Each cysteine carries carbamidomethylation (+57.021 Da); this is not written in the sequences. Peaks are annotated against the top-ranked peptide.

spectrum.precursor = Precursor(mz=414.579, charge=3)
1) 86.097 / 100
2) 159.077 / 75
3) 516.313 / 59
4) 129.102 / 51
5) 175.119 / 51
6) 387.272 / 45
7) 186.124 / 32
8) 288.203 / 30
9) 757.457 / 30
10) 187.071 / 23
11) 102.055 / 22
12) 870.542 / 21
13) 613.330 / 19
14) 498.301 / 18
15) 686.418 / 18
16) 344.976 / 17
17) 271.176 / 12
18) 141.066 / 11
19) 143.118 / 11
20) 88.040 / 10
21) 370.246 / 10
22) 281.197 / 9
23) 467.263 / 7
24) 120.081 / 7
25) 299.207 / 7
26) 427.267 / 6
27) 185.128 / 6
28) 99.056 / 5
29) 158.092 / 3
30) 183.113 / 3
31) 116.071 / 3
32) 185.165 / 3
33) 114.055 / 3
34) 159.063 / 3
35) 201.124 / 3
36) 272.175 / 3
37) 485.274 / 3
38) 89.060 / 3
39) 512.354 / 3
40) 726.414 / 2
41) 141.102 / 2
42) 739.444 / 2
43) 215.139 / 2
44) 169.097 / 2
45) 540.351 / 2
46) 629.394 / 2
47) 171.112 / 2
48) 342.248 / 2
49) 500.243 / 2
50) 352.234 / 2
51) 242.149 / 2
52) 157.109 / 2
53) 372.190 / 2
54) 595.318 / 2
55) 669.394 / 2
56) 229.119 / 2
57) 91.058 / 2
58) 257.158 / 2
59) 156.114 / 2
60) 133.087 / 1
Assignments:
* 175.119 = y1
* 288.203 = y2
* 387.272 = y3
* 516.313 = y4
* 629.394 = y5
* 686.418 = y6
* 757.457 = y7
* 870.542 = y8
* 187.071 = b2
* 372.190 = b4
* 485.274 = b5
* 613.330 = b7
* 726.414 = b8
* 157.109 = y1-H2O
* 158.092 = y1-NH3
* 271.176 = y2-NH3
* 370.246 = y3-NH3
* 498.301 = y4-H2O
* 669.394 = y6-NH3
* 739.444 = y7-H2O
* 467.263 = b5-H2O
* 595.318 = b7-H2O
* 88.040 = a1
* 159.077 = a2
* 143.118 = GL-CO internal
* 171.112 = GL internal
* 185.128 = IA internal
* 186.124 = GK internal
* 201.124 = EV-CO internal
* 229.119 = EV internal
* 242.149 = IAG internal
* 257.158 = AGK internal
* 299.207 = GKI internal
* 86.097 = imm(L/I)
* 102.055 = imm(E)
Peptide call: DAGKIAGLEVLR - 0.99
Monoisotopic mass: 1240.7139 Da
Intensity explained: 81%
Bonds covered: 9 of 11
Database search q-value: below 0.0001
Precursor neutral mass: 1240.715 Da
Residues whose order the peaks leave open: D1-A2, G3-K4

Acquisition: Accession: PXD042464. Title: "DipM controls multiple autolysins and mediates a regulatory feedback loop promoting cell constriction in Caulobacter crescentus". The analysed material came from Caulobacter vibrioides. Sample conditions: strain: NA1000 derivative; material: cells; extract: anti-FLAG co-immunoprecipitation after formaldehyde crosslinking. Enzyme used for proteolysis: trypsin. How were the spectra acquired? On Q Exactive Plus, using HCD.